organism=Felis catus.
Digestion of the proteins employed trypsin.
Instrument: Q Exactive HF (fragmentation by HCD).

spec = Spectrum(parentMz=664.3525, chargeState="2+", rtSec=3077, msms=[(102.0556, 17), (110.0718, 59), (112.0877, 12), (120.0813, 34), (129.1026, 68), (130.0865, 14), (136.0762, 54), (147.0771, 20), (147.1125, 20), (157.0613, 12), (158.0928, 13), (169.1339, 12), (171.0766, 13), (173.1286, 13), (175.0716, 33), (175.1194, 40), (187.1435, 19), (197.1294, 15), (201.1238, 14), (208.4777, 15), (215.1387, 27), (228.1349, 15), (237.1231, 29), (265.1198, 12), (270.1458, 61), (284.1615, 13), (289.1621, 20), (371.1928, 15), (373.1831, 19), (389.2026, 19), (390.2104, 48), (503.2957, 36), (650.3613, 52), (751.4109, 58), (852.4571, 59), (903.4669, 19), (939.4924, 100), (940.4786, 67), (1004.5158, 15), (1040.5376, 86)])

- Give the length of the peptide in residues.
  Residues: 13.

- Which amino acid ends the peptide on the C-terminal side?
  Arginine, written R.

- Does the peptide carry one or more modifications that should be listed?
  No, none.

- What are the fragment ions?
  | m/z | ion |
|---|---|
| 112.0877 | imm R-NH3 |
| 120.0813 | imm F |
| 147.0771 | a2 |
| 157.0613 | b2-H2O |
| 158.0928 | y1-NH3 |
| 173.1286 | int SL-CO |
| 175.0716 | b2 |
| 175.1194 | y1 |
| 187.1435 | int LT-CO |
| 197.1294 | int LT-H2O |
| 201.1238 | int SL |
| 215.1387 | int LT |
| 270.1458 | b3-H2O |
| 289.1621 | y3 |
| 371.1928 | b4-H2O |
| 373.1831 | y4-NH3 |
| 389.2026 | b4 |
| 390.2104 | y4 |
| 503.2957 | y5 |
| 650.3613 | y6 |
| 751.4109 | y7 |
| 852.4571 | y8 |
| 939.4924 | y9 |
| 1040.5376 | y10 |

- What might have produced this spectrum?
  {"SSLTSTTFITGGR": 0.99}

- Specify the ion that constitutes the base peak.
  m/z 939.4924 is identified as y9, representing the last 9 residues (STTFITGGR), charge 1+.

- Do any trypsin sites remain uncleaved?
  There are none.